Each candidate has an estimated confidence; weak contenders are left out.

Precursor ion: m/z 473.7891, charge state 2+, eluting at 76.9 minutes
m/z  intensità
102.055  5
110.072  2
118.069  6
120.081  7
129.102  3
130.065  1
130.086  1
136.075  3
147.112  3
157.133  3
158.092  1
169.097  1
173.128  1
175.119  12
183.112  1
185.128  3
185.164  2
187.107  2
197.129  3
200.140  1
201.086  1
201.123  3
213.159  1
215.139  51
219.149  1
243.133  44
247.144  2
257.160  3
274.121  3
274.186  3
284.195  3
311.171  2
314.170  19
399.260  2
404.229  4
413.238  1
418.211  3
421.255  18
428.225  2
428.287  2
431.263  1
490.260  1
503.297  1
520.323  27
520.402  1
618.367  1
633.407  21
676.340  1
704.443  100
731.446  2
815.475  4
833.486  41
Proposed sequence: IEALVFVR 0.99
Monoisotopic mass: 945.5648 Da
Precursor error: -1.2 ppm
Bonds covered: 7 of 7
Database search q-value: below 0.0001
Observed mass: 945.564 Da
Annotation:
y1 175.12
y2 274.19
y3 421.26
y4 520.32
y5 633.41
y6 704.44
y7 833.49
b2 243.13
b3 314.17
y1-NH3 158.09
y2-NH3 257.16
y3-NH3 404.23
y4-NH3 503.30
y7-H2O 815.48
a2 215.14
internal AL-CO 157.13
internal AL 185.13
internal LV-CO 185.16
internal EA 201.09
internal LV 213.16
internal VF-CO 219.15
internal VF 247.14
internal ALV 284.20
internal EALV 413.24
internal ALVF 431.26
immonium E 102.06
immonium F 120.08

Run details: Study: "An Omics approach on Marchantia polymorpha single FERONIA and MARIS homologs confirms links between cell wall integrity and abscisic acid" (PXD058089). Taxonomy: Marchantia polymorpha. Sample conditions: run type: fraction series; material: thallus with rhizoids; pooled conditions: Tak-1, Tak-2, Mpfer-1, Mpmri-1; extract: strong cation exchange fractionation; fraction: SCX fraction 8. The protease used was trypsin. Acquired on Q Exactive Plus with HCD.